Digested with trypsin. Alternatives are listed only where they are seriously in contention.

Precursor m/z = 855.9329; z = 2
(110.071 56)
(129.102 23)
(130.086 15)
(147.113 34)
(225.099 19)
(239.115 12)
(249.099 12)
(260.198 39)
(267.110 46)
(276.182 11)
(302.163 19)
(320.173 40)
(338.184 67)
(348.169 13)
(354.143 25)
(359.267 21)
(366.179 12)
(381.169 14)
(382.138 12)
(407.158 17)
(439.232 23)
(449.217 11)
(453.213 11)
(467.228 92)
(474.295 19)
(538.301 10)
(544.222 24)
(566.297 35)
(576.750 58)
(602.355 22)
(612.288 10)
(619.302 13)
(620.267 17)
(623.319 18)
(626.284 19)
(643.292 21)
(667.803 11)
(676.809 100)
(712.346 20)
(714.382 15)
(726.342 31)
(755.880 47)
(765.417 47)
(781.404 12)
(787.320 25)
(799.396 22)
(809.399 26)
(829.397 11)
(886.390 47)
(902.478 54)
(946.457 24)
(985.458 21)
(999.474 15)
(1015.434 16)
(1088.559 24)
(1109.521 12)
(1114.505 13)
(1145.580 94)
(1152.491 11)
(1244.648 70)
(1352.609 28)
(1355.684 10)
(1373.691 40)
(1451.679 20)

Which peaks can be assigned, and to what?
* 147.113 = y1
* 260.198 = y2
* 359.267 = y3
* 474.295 = y4
* 602.355 = y5
* 765.417 = y6
* 902.478 = y7
* 1088.559 = y8
* 1145.580 = y9
* 1244.648 = y10
* 1373.691 = y11
* 755.880 = y12²⁺
* 799.396 = y13²⁺
* 338.184 = b3
* 467.228 = b4
* 566.297 = b5
* 623.319 = b6
* 809.399 = b7
* 946.457 = b8
* 1109.521 = b9
* 1352.609 = b11
* 676.809 = b11²⁺
* 1451.679 = b12
* 726.342 = b12²⁺
* 129.102 = y1-H2O
* 130.086 = y1-NH3
* 1355.684 = y11-H2O
* 320.173 = b3-H2O
* 449.217 = b4-H2O
* 667.803 = b11-H2O²⁺
* 439.232 = a4
* 538.301 = a5
* 781.404 = a7
* 225.099 = int. SH
* 239.115 = int. HE-CO
* 249.099 = int. HE-H2O
* 267.110 = int. HE
* 348.169 = int. HEV-H2O
* 354.143 = int. SHE
* 366.179 = int. HEV
* 381.169 = int. GWH
* 407.158 = int. YQD
* 453.213 = int. SHEV
* 544.222 = int. HYQD
* 110.071 = imm(H)

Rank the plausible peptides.
LSHEVGWHYQDVIK (very high, 99%)

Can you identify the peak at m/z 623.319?
For m/z 623.319, the assignment is b6: the first 6 residues (LSHEVG), charge 1+.